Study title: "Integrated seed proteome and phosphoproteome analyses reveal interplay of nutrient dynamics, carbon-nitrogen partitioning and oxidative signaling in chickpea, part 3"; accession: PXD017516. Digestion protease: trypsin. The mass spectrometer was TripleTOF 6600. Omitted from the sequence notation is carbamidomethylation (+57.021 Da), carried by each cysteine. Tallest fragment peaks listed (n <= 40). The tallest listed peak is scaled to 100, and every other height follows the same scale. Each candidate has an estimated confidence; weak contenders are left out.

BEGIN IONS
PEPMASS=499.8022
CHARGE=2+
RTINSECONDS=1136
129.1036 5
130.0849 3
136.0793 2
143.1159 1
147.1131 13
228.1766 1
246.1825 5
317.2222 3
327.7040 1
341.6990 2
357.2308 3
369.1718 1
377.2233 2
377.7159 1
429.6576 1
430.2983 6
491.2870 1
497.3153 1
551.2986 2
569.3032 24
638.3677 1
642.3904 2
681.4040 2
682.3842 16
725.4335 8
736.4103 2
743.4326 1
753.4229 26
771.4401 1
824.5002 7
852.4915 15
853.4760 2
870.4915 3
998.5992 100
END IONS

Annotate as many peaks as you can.
147.1131 y1+
246.1825 y2+
317.2222 y3+
430.2983 y4+
642.3904 y6+
743.4326 y7+
357.2308 b3+
569.3032 b5+
682.3842 b6+
341.6990 b6++
753.4229 b7+
377.2233 b7++
852.4915 b8+
129.1036 y1-H2O+
130.0849 y1-NH3+
725.4335 y7-H2O+
824.5002 y8-H2O+
551.2986 b5-H2O+
736.4103 b7-NH3+
491.2870 precursor-NH3++
998.5992 precursor+

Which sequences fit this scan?
RVTPDIAVK
How sure: confident
Other candidates: none in contention

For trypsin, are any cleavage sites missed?
Missed sites: 1, after R1.